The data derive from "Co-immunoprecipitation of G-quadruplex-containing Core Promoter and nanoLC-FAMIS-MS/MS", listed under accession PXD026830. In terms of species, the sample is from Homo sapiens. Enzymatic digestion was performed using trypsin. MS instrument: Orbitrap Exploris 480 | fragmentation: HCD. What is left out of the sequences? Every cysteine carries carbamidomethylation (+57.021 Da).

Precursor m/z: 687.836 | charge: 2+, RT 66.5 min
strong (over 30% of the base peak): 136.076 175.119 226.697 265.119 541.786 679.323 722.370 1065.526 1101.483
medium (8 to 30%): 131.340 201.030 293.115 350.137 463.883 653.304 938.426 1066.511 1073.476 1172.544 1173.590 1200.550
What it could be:
1) YEGFRPGMYVR - near certain, 99%
PTMs: none; Formula: C63H91N17O16S; Theoretical neutral mass: 1373.6550 Da; Share of listed intensity explained: 72%; Species: Homo sapiens; Order taken from the database: Y1-E2, F4-R5, P6-M8
Fragment annotation: 136.076 -> imm. Y; 175.119 -> y1; 265.119 -> a2; 293.115 -> b2; 350.137 -> b3; 541.786 -> y9(2+); 653.304 -> b5; 679.323 -> precursor-NH3(2+); 722.370 -> y6; 938.426 -> b8; 1065.526 -> y9-NH3; 1101.483 -> b9; 1200.550 -> b10